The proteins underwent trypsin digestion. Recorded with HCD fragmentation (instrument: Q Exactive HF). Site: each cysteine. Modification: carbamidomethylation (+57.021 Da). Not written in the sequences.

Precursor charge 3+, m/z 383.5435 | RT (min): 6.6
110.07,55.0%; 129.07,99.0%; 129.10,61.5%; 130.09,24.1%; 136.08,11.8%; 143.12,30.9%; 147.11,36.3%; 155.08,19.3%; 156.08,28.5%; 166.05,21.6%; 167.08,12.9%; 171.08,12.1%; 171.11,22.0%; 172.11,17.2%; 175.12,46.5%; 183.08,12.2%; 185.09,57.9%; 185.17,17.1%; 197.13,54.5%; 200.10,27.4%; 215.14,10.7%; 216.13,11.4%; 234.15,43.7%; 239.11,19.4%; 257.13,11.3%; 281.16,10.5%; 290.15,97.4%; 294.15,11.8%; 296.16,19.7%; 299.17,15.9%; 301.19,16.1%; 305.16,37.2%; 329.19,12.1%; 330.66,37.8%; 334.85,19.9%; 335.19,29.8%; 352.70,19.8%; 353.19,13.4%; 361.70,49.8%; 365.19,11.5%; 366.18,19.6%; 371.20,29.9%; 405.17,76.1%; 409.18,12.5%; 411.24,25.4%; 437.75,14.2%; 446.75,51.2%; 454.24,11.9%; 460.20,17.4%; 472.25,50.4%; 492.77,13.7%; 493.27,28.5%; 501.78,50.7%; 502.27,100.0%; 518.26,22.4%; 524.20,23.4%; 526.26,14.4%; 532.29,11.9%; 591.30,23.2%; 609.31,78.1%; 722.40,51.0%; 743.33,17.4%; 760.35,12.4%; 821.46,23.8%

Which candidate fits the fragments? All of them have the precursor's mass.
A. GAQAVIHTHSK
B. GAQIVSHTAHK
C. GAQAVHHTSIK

It is A, GAQAVIHTHSK.

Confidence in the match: 0.99
Assignments: 110.07 [H immonium]; 129.07 [b2]; 129.10 [y1-H2O]; 130.09 [y1-NH3]; 143.12 [int AV-CO]; 147.11 [y1]; 171.11 [int AV]; 172.11 [int AQ-CO]; 200.10 [int AQ]; 216.13 [y2-H2O]; 234.15 [y2]; 239.11 [b3-H2O]; 257.13 [b3]; 296.16 [y5-H2O²⁺]; 299.17 [int QAV]; 305.16 [y5²⁺]; 352.70 [y6-H2O²⁺]; 353.19 [y3-H2O]; 361.70 [y6²⁺]; 371.20 [y3]; 411.24 [y7²⁺]; 437.75 [y8-H2O²⁺]; 446.75 [y8²⁺]; 454.24 [y4-H2O]; 472.25 [y4]; 501.78 [y9-H2O²⁺]; 502.27 [y9-NH3²⁺]; 591.30 [y5-H2O]; 609.31 [y5]; 722.40 [y6]; 821.46 [y7]